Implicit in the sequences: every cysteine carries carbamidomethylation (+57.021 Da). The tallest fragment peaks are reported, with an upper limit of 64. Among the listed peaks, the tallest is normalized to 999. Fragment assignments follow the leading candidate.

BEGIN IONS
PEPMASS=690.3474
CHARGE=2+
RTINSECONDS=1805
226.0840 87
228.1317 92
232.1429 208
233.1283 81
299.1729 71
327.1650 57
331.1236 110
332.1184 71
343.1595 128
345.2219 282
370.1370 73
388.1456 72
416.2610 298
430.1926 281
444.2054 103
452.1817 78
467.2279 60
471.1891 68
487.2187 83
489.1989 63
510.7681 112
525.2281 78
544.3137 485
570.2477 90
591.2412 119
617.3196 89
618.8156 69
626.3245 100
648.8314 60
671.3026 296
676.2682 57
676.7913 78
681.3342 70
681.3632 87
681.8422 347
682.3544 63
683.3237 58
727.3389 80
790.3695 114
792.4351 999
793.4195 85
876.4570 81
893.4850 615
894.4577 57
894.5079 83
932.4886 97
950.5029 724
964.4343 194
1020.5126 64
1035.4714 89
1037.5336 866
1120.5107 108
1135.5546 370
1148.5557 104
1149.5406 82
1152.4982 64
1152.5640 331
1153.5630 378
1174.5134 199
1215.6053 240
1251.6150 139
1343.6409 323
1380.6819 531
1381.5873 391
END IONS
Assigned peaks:
- 228.1317: b3
- 232.1429: y2
- 343.1595: b4
- 345.2219: y3
- 416.2610: y4
- 430.1926: b5
- 487.2187: b6
- 544.3137: y5
- 570.2477: b7-H2O
- 617.3196: y12-H2O(2+)
- 626.3245: y12(2+)
- 671.3026: b8-H2O
- 681.3342: precursor-H2O(2+)
- 681.8422: precursor-NH3(2+)
- 792.4351: y7
- 876.4570: y8-NH3
- 893.4850: y8
- 932.4886: y9-H2O
- 950.5029: y9
- 964.4343: b10
- 1020.5126: y10-NH3
- 1035.4714: b11
- 1037.5336: y10
- 1148.5557: b12
- 1152.5640: y11
- 1153.5630: y11 isotope
- 1251.6150: y12
Candidates:
#1 GAVDSGTTFQALGR	confident
Mods: none; Formula: C58H94N18O21; Monoisotopic mass: 1378.6841 Da; Cleavages seen: 10 of 13; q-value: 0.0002; Protein: SH3 domain protein (CCNA_03169, A0A0H3CAX6); Observed mass: 1378.680 Da; Specificity: one end was not made by the enzyme

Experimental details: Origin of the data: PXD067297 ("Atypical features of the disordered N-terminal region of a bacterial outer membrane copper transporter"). The sample was taken from Caulobacter vibrioides NA1000. The sample: strain: NA1000; medium: PYE. Digest: trypsin. Spectra from timsTOF Pro.